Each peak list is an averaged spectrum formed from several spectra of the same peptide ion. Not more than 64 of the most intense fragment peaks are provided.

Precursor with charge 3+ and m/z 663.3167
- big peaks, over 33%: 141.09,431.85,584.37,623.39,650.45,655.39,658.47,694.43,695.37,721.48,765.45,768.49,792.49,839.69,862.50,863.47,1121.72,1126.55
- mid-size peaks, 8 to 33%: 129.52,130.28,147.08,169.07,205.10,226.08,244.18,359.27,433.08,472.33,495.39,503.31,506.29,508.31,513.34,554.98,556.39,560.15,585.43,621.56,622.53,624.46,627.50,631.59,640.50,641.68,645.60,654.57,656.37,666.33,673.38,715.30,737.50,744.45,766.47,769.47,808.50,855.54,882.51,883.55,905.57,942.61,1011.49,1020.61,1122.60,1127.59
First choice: FLDHAAINEDPAAGASSSSK
Certainty: high, 99%
Also possible: -
Modifications: none | Theoretical neutral mass: 1986.9283 Da | Explained intensity: 53% | Backbone bonds with an ion: 12 of 19 | Stretches of unproven order: F1-H4, G14-A15
Identified fragments: 694.43 [y8], 862.50 [y10], 623.39 [y7], 1126.55 [b10], 655.39 [b6], 431.85 [y10++], 765.45 [y9], 768.49 [b7], 584.37 [b5], 863.47 [y10 isotope], 695.37 [y8 isotope], 882.51 [b8], 1127.59 [b10 isotope], 766.47 [y9 isotope], 495.39 [y5], 624.46 [y7 isotope], 147.08 [y1], 1011.49 [b9], 769.47 [b7 isotope], 656.37 [b6 isotope], 554.98 [b10-H2O++], 855.54 [y18-H2O++], 506.29 [b9++], 556.39 [a5], 585.43 [b5 isotope], 883.55 [b8 isotope], 513.34 [b4]

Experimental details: Organism(s): Zea mays. MS2 fragmentation method: HCD. MS2 resolution: low (0.5 m/z tolerance).